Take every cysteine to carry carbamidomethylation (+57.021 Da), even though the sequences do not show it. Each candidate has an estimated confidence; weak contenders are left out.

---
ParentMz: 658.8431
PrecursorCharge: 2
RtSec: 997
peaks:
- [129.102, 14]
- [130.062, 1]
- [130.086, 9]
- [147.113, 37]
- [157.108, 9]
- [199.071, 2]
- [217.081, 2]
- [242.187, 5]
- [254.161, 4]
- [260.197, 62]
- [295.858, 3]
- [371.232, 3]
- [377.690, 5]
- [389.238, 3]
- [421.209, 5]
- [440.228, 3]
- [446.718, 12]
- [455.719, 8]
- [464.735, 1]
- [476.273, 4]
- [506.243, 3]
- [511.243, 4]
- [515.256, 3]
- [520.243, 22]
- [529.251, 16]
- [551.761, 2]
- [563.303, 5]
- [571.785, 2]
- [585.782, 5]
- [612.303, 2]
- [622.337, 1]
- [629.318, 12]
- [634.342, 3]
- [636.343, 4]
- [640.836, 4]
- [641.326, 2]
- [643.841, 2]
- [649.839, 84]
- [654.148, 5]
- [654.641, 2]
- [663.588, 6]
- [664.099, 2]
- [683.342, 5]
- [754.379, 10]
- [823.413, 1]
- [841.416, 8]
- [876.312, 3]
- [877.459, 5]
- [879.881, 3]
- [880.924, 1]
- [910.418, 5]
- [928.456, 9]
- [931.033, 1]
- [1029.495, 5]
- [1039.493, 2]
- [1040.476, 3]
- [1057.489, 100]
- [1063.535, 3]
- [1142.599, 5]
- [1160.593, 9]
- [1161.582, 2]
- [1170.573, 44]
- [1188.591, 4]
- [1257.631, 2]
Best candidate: RPGEATAASSEIK
Probability: 0.99
Modifications: none | Monoisotopic mass: 1315.6732 Da | Mass error: -1.2 ppm | Explained intensity: 83%
Peak identities: y1-18 = 129.102, y1-17 = 130.086, y1 = 147.113, SE-18 internal = 199.071, SE internal = 217.081, y2-18 = 242.187, b2 = 254.161, y2 = 260.197, y3-18 = 371.232, b8^2 = 377.690, y3 = 389.238, b9^2 = 421.209, b4 = 440.228, b10-18^2 = 455.719, b10^2 = 464.735, y4 = 476.273, b11-18^2 = 520.243, b11^2 = 529.251, y5 = 563.303, y12-18^2 = 571.785, b12^2 = 585.782, b6 = 612.303, y6 = 634.342, precursor-18^2 = 649.839, b7 = 683.342, b8 = 754.379, b9-18 = 823.413, b9 = 841.416, y9 = 877.459, b10 = 928.456, a11 = 1029.495, b11-18 = 1039.493, b11-17 = 1040.476, b11 = 1057.489, y11 = 1063.535, y12 = 1160.593, b12 = 1170.573

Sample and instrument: The sample: run type: standard. Fragmentation = HCD. Material: synthetic peptides.